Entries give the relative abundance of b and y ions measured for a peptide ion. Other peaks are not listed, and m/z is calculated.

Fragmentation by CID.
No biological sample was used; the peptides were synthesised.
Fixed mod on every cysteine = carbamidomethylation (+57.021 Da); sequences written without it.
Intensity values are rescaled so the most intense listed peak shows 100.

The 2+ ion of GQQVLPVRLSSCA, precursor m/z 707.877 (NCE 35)
250.086 [3] <y2>;
314.146 [7] <b3>;
337.118 [5] <y3>;
347.171 [1] <y6^2>;
413.214 [14] <b4>;
424.150 [3] <y4>;
439.764 [1] <b8^2>;
445.232 [1] <y8^2>;
496.306 [1] <b9^2>;
526.298 [36] <b5>;
537.234 [4] <y5>;
583.338 [1] <b11^2>;
615.337 [13] <y11^2>;
623.351 [3] <b6>;
663.353 [11] <b12^2>;
679.366 [2] <y12^2>;
693.335 [13] <y6>;
722.420 [5] <b7>;
792.403 [1] <y7>;
878.521 [3] <b8>;
889.456 [100] <y8>;
991.605 [9] <b9>;
1002.540 [26] <y9>;
1078.637 [15] <b10>;
1101.609 [10] <y10>;
1165.669 [7] <b11>;
1229.667 [2] <y11>

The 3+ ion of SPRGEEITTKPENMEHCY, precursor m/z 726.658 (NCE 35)
240.089 [1] <y3^2>;
328.654 [1] <b6^2>;
341.193 [2] <b3>;
342.112 [15] <y2>;
370.131 [1] <y5^2>;
385.196 [1] <b7^2>;
398.215 [1] <b4>;
427.152 [3] <y6^2>;
435.719 [3] <b8^2>;
479.171 [12] <y3>;
486.243 [1] <b9^2>;
527.257 [5] <b5>;
540.200 [16] <y8^2>;
550.291 [4] <b10^2>;
598.817 [4] <b11^2>;
604.247 [11] <y9^2>;
608.213 [3] <y4>;
654.771 [5] <y10^2>;
656.300 [41] <b6>;
663.338 [5] <b12^2>;
705.295 [4] <y11^2>;
720.360 [1] <b13^2>;
739.254 [7] <y5>;
761.837 [12] <y12^2>;
769.384 [21] <b7>;
785.880 [3] <b14^2>;
826.358 [8] <y13^2>;
850.401 [24] <b15^2>;
853.297 [11] <y6>;
870.432 [21] <b8>;
890.879 [1] <y14^2>;
918.931 [100] <b16^2>;
919.390 [100] <y15^2>;
971.479 [38] <b9>;
982.339 [4] <y7>;
997.441 [1] <y16^2>;
998.946 [1] <b17^2>;
1079.392 [73] <y8>;
1099.574 [14] <b10>;
1207.487 [3] <y9>;
1308.535 [2] <y10>;
1325.670 [1] <b12>;
1409.582 [1] <y11>;
1439.713 [1] <b13>;
1699.796 [1] <b15>

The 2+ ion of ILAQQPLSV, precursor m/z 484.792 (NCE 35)
205.118 [16] <y2>;
227.175 [6] <b2>;
298.213 [4] <b3>;
318.202 [1] <y3>;
415.255 [93] <y4>;
426.271 [42] <b4>;
543.314 [13] <y5>;
554.330 [100] <b5>;
651.382 [1] <b6>;
671.372 [3] <y6>;
742.409 [3] <y7>;
764.466 [32] <b7>;
851.499 [17] <b8>;
855.493 [1] <y8>

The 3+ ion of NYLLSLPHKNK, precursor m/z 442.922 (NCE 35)
131.081 [1] <y2^2>;
147.113 [1] <y1>;
195.129 [1] <y3^2>;
261.156 [1] <y2>;
263.658 [1] <y4^2>;
278.114 [11] <b2>;
312.185 [2] <y5^2>;
368.727 [2] <y6^2>;
389.251 [1] <y3>;
391.198 [7] <b3>;
412.243 [9] <y7^2>;
468.785 [34] <y8^2>;
504.282 [1] <b4>;
525.327 [100] <y9^2>;
533.806 [1] <b9^2>;
591.314 [1] <b5>;
606.859 [5] <y10^2>;
623.362 [1] <y5>;
704.398 [1] <b6>;
736.446 [1] <y6>;
823.478 [1] <y7>;
936.562 [1] <y8>;
938.509 [1] <b8>;
1066.604 [1] <b9>